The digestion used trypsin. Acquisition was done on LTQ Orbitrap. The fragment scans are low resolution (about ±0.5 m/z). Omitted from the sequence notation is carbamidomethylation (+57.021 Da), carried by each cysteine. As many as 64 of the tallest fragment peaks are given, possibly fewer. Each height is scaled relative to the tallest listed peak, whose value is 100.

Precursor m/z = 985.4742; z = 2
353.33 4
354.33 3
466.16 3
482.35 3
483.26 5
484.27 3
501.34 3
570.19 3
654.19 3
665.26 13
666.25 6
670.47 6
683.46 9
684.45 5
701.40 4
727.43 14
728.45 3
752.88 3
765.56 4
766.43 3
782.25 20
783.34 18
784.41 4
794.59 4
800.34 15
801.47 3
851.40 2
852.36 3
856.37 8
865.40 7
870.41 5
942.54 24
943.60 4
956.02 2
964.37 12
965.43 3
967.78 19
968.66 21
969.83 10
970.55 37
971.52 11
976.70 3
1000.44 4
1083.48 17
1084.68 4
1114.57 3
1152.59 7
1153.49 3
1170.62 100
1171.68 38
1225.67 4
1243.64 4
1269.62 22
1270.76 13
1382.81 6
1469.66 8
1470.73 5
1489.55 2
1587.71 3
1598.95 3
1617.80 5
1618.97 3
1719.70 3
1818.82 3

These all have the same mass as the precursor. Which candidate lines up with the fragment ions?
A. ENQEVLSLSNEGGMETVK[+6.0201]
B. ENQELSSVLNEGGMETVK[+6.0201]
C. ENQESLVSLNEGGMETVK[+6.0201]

C, that is, ENQESLVSLNEGGMETVK[+6.0201]. Tally of matched b and y ions: 15 for A, 17 for B and 19 for C.

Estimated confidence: 0.99
Peak assignments: y3 at 353.33, y4 at 482.35, b4-H2O at 483.26, b4 at 501.34, b5-H2O at 570.19, y6 at 670.47, b6 at 701.40, y7 at 727.43, y7+i at 728.45, b7-H2O at 782.25, b7 at 800.34, b7+i at 801.47, y8 at 856.37, b8-NH3 at 870.41, y9 at 970.55, y9+i at 971.52, prec-H2O^2 at 976.70, b9 at 1000.44, y10 at 1083.48, y10+i at 1084.68, b10 at 1114.57, y11-H2O at 1152.59, y11 at 1170.62, y11+i at 1171.68, b11-H2O at 1225.67, b11 at 1243.64, y12 at 1269.62, y12+i at 1270.76, y13 at 1382.81, y14 at 1469.66, y15 at 1598.95, b15 at 1617.80, b15+i at 1618.97